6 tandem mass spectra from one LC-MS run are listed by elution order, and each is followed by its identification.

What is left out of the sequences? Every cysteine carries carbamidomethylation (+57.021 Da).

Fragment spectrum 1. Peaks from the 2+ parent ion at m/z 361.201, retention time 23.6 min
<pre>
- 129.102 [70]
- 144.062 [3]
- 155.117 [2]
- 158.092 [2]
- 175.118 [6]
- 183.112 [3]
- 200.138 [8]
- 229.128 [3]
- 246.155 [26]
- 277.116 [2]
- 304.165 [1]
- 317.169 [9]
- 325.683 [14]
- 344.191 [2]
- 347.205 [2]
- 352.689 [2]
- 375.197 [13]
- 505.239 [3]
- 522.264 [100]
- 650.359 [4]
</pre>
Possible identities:
1. AKFEAR: 0.99
PTMs: none | Molecular formula: C32H52N10O9 | Order not shown by the fragments: none
Fragment matches:
- y4, 522.26
- y2, 246.16
- y5^2, 325.68
- y3, 375.20
- y5-NH3^2, 317.17
- b2, 200.14
- y1, 175.12
- y5, 650.36
- y2-NH3, 229.13
- y4-NH3, 505.24
- b2-NH3, 183.11
- b3, 347.21
- int. FE, 277.12
- y1-NH3, 158.09
- precursor-NH3^2, 352.69

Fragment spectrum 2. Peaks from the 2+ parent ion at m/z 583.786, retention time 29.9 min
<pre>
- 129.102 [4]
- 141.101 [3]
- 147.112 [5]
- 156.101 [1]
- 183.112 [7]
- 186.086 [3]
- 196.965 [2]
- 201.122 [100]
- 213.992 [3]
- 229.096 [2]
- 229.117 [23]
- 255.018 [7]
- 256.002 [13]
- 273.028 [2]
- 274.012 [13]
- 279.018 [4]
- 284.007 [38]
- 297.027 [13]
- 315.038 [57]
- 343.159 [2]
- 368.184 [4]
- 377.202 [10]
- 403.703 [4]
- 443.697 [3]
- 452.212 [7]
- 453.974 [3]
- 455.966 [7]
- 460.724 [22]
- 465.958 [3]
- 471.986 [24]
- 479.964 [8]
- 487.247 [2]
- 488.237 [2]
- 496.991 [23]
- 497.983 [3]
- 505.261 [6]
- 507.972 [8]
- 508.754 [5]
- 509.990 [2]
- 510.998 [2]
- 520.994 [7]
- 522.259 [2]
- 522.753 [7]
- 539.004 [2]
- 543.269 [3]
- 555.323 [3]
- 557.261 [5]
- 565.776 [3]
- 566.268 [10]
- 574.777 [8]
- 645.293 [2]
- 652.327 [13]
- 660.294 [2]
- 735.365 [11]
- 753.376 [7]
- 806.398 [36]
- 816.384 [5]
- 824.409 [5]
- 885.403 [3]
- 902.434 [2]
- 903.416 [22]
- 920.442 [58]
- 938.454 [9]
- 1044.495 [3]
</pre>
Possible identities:
1. DLNATFQTEK: 0.99
PTMs: none | Molecular formula: C50H79N13O19 | Order not shown by the fragments: D1-L2, T8-E9
Fragment matches:
- a2, 201.12
- y8-H2O, 920.44
- y7-H2O, 806.40
- b2, 229.12
- y8-H2O^2, 460.72
- y5, 652.33
- y6-H2O, 735.37
- y3, 377.20
- y8, 938.45
- precursor-H2O^2, 574.78
- y6, 753.38
- y4, 505.26
- y7, 824.41
- y1, 147.11
- y1-H2O, 129.10
- y7-H2O^2, 403.70
- y6-H2O^2, 368.18
- int. NA, 186.09
- b3, 343.16
- y4-H2O, 487.25
- y4-NH3, 488.24

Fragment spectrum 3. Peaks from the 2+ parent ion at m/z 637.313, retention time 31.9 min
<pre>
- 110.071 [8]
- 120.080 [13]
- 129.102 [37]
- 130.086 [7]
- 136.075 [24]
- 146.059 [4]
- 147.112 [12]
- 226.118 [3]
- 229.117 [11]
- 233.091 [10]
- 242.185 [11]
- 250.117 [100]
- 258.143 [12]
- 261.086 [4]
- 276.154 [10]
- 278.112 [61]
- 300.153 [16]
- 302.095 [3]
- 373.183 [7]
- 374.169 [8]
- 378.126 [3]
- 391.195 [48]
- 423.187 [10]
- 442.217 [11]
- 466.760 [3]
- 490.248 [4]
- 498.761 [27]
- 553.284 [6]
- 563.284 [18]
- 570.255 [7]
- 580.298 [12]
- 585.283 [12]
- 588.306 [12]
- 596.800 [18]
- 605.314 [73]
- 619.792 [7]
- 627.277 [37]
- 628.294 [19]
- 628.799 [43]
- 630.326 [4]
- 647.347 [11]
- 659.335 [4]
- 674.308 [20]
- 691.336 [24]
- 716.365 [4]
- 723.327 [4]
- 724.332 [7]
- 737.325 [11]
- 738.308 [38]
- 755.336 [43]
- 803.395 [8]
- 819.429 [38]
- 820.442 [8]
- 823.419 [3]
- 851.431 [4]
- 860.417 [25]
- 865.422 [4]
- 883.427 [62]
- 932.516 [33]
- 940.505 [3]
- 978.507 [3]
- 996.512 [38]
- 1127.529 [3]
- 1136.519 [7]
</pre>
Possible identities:
1. NYLKQGFM[Oxidation]EK: 0.99
PTMs: oxidation on M8 | Molecular formula: C57H88N14O17S | Order not shown by the fragments: N1-Y2
Fragment matches:
- a2, 250.12
- precursor-CH4SO^2, 605.31
- y7, 883.43
- b2, 278.11
- b3, 391.20
- precursor-NH3^2, 628.80
- y6, 755.34
- y8, 996.51
- y7-CH4SO, 819.43
- y6-NH3, 738.31
- y5, 627.28
- y1-H2O, 129.10
- y8-CH4SO, 932.52
- y8^2, 498.76
- Y immonium, 136.08
- y6-CH4SO, 691.34
- F immonium, 120.08
- y1, 147.11
- y2-H2O, 258.14
- int. LK, 242.19
- y7^2, 442.22
- y6-H2O, 737.33
- b5, 647.35
- y3, 423.19
- y2, 276.15
- b3-NH3, 374.17
- y4, 570.26
- b3-H2O, 373.18
- y1-NH3, 130.09
- b5-NH3, 630.33
- y8-NH3^2, 490.25
- y7-H2O, 865.42
- b7, 851.43
- b2-NH3, 261.09
- y8-H2O, 978.51
- y8-CH4SO^2, 466.76

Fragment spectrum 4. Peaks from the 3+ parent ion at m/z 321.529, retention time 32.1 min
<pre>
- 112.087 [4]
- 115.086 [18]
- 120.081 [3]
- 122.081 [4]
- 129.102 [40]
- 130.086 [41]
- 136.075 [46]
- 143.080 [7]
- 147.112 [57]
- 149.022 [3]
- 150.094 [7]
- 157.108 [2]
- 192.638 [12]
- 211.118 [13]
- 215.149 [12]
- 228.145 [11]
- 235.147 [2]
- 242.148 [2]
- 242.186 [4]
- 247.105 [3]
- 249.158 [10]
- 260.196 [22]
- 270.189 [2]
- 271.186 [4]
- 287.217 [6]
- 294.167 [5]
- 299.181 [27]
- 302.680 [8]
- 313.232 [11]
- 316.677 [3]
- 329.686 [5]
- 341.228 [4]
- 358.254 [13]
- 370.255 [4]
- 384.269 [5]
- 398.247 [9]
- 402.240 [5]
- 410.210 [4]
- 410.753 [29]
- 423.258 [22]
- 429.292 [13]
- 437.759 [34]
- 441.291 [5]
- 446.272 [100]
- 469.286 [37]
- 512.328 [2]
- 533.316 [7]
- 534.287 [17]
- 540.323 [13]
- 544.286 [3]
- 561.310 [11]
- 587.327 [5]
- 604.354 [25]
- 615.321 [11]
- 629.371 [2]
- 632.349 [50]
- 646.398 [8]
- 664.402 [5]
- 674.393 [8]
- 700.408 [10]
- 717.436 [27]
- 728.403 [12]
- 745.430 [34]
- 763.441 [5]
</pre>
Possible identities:
1. AARLQYLK: 0.99
PTMs: none | Molecular formula: C44H75N13O11 | Order not shown by the fragments: L4-Q5
Fragment matches:
- y7^2, 446.27
- y1, 147.11
- Y immonium, 136.08
- y1-NH3, 130.09
- y1-H2O, 129.10
- int. ARLQ, 469.29
- y7-NH3^2, 437.76
- y6^2, 410.75
- b3, 299.18
- y2, 260.20
- y3, 423.26
- a2, 115.09
- y4-NH3, 534.29
- b5, 540.32
- int. RLQY, 561.31
- int. AR, 228.15
- int. RLQ, 398.25
- b3^2, 150.09
- b2, 143.08
- y6-NH3^2, 402.24
- y5, 664.40
- y2-H2O, 242.19
- a3, 271.19
- int. ARL, 341.23
- R-NH3 immonium, 112.09
- int. LQ, 242.15
- a5, 512.33
- int. RL, 270.19

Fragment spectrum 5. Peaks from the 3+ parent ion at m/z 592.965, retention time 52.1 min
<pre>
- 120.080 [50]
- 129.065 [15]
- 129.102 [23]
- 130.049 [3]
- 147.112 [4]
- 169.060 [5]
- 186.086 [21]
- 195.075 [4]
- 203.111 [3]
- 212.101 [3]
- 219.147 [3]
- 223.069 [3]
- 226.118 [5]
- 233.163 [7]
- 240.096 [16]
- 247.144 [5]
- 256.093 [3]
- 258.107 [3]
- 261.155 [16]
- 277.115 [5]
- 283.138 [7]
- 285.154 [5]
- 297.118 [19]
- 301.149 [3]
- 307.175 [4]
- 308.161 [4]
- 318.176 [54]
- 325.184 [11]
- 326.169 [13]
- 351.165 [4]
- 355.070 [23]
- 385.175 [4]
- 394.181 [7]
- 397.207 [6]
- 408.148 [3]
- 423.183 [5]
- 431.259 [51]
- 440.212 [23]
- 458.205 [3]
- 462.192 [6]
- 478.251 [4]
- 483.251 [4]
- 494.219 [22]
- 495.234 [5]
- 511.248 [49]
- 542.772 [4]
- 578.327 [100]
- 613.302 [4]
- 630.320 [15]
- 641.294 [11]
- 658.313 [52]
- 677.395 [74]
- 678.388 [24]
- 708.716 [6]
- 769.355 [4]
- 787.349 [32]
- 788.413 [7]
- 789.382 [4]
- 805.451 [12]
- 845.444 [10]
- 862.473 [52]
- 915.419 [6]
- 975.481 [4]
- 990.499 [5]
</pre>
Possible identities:
1. NPLDAFEQGQVFLGNK: 0.99
PTMs: none | Molecular formula: C80H121N21O25 | Order not shown by the fragments: N1-P2, E7-Q8
Fragment matches:
- y5, 578.33
- y6, 677.40
- y3, 318.18
- y8, 862.47
- b6, 658.31
- y4, 431.26
- F immonium, 120.08
- b5, 511.25
- y1-H2O, 129.10
- b4, 440.21
- b5-NH3, 494.22
- int. QG, 186.09
- y2, 261.16
- int. EQ-H2O, 240.10
- a6, 630.32
- int. PLD, 326.17
- y7, 805.45
- b6-NH3, 641.29
- b3, 325.18
- y8-NH3, 845.44
- b8, 915.42
- int. PLDA, 397.21
- int. FEQG, 462.19
- int. FE, 277.12
- int. GQV, 285.15
- int. VF, 247.14
- b4-NH3, 423.18
- a5, 483.25
- y1, 147.11
- b2-NH3, 195.08
- b3-NH3, 308.16
- b3-H2O, 307.18
- int. EQ, 258.11
- b2, 212.10
- int. VF-CO, 219.15
- y3-NH3, 301.15

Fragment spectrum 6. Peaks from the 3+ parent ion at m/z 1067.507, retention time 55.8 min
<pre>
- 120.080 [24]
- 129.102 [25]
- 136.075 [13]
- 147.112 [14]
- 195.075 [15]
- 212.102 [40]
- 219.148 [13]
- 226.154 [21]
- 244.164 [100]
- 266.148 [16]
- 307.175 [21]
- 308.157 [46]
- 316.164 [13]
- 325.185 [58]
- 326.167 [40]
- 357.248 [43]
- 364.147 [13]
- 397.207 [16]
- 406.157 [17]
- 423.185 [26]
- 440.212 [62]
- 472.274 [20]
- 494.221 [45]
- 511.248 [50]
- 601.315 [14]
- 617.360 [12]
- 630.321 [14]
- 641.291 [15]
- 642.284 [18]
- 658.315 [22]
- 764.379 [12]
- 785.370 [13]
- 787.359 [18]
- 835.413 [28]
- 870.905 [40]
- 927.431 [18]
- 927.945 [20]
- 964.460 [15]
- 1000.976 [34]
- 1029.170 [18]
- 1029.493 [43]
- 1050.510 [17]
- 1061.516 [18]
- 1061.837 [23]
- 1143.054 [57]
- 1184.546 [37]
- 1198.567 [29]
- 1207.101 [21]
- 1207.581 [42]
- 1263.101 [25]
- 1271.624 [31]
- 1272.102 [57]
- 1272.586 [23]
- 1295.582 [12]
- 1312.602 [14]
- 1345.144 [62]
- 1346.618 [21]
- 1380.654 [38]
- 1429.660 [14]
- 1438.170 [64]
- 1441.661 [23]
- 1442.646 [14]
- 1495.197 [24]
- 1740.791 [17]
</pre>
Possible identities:
1. NPLDAFEQGQVFLGNKEQGYEAYEDLPK isolated at M+1: 0.90
PTMs: none | Molecular formula: C144H211N35O48 | Order not shown by the fragments: N1-P2, G9-Q10, G14-N15, K16-E17, G19-Y20
Fragment matches:
- y2, 244.16
- y25^2, 1438.17
- b4, 440.21
- y23^2, 1345.14
- b3, 325.19
- y20^2, 1143.05
- b5, 511.25
- b3-NH3, 308.16
- b5-NH3, 494.22
- y3, 357.25
- y15^2, 870.91
- int. PLD, 326.17
- b2, 212.10
- y24^2, 1380.65
- y10, 1184.55
- y17^2, 1000.98
- y21-NH3^2, 1198.57
- y7, 835.41
- b4-NH3, 423.19
- y1-H2O, 129.10
- y22-NH3^2, 1263.10
- F immonium, 120.08
- b6, 658.32
- b12, 1346.62
- b3-H2O, 307.18
- y2-H2O, 226.15
- y4, 472.27
- b7, 787.36
- y18^2, 1050.51
- y15, 1740.79
- int. PLDA, 397.21
- b2-NH3, 195.08
- b6-NH3, 641.29
- y8, 964.46
- y25-NH3^2, 1429.66
- a6, 630.32
- y11, 1312.60
- y5, 601.32
- y1, 147.11
- int. YEA, 364.15
- Y immonium, 136.08
- y13^2, 785.37
- y6, 764.38
- y11-NH3, 1295.58

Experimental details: The sample analysed here came from Homo sapiens. Cleaved with trypsin. Peptides were fragmented with HCD.